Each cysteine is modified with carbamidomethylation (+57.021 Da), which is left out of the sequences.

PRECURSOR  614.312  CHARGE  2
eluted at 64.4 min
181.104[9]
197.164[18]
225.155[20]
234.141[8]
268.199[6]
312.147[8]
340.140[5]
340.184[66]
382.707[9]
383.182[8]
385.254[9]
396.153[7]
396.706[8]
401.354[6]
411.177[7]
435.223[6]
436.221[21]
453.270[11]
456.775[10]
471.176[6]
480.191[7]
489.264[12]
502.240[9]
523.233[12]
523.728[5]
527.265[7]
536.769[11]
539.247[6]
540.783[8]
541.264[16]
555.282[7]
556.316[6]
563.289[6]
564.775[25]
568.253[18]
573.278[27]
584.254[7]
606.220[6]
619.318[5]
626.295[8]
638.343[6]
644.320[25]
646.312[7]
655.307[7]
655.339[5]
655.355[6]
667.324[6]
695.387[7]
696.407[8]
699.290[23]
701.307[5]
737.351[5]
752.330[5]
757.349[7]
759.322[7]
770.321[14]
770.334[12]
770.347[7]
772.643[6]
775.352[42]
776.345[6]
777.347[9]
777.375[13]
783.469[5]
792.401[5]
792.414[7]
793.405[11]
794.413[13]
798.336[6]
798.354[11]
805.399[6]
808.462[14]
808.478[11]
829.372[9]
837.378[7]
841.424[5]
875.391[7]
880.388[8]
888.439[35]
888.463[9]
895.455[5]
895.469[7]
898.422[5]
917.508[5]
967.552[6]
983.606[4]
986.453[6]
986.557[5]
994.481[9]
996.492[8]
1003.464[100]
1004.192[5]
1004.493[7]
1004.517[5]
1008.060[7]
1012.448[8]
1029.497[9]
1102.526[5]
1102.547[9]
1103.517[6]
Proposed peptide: (+26.02)-VVDLMAHMASK
ID confidence: 60%
Peak identities:
* 234.141 = y2 +SK
* 436.221 = y4 +MA
* 573.278 = y5 +H
* 644.320 = y6 +A
* 775.352 = y7 +M
* 888.439 = y8 +L
* 1003.464 = y9 +D
* 502.240 = y9++
* 1102.547 = y10 +V
* 340.184 = b3 +(+26.02)-VVD
* 453.270 = b4 +L
* 655.355 = b6 +MA
* 792.401 = b7 +H
* 396.706 = b7++
* 994.481 = b9 +MA
* 541.264 = b10++ +S
* 757.349 = y7-H2O
* 986.453 = y9-NH3
* 197.164 = a2
* 340.140 = int MAH
* 411.177 = int AHMA

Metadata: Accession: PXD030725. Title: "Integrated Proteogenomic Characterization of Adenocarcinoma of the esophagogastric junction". This sample is of Homo sapiens origin. The sample: material: esophagogastric junction tissue. Protease: trypsin. Data acquired on autoflex.